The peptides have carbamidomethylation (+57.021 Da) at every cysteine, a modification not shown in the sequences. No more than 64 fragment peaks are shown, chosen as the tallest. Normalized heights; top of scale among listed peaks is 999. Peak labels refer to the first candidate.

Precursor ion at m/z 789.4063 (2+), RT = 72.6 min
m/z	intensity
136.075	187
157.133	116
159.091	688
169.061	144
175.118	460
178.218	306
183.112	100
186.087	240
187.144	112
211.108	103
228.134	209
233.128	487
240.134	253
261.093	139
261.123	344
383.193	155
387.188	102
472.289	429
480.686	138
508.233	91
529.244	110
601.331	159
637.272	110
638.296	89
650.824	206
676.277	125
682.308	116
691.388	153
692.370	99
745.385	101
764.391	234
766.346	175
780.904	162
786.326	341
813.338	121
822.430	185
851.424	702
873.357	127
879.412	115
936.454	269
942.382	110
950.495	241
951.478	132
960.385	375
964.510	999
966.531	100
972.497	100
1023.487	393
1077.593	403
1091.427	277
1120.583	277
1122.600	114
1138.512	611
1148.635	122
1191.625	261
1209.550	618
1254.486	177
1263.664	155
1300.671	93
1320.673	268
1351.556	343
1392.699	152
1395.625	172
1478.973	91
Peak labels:
mz,ion
175.118,y1 +R
691.388,y6
822.430,y7 +M
950.495,y8 +Q
1120.583,y10 +GL
1191.625,y11 +A
1320.673,y12 +E
387.188,b3 +EKE
240.134,b2-H2O
780.904,prec-NH3^2
Ranking:
* EKEAGLQMFGQLAR: 0.99
Mods: none
Formula: C68H112N20O21S
Monoisotopic mass: 1576.8032 Da
Cleavages seen: 7 of 13
Source protein: Ubiquitin conjugation factor E4 A (UBE4A, Q14139)
Location: 831-844
Species: Homo sapiens
Measured neutral mass: 1576.798 Da
Stretches of unproven order: E1-K2, G5-L6, F9-A13
Further peaks fit a co-eluting peptide: ALWADSGIQNAYDR [z=2] - y6 766.346, y8 936.454, y9 1023.487, y10 1138.512, y11 1209.550, y12 1395.625

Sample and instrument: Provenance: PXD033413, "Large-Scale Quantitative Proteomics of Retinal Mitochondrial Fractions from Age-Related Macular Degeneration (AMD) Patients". Source organism: Homo sapiens. The sample: material: retinal pigment epithelium, organelle-enriched fraction; clinical group: no AMD (Minnesota Grading System stage 1). The enzyme used for digestion was trypsin. Measurements were performed with Orbitrap Fusion Lumos as the instrument.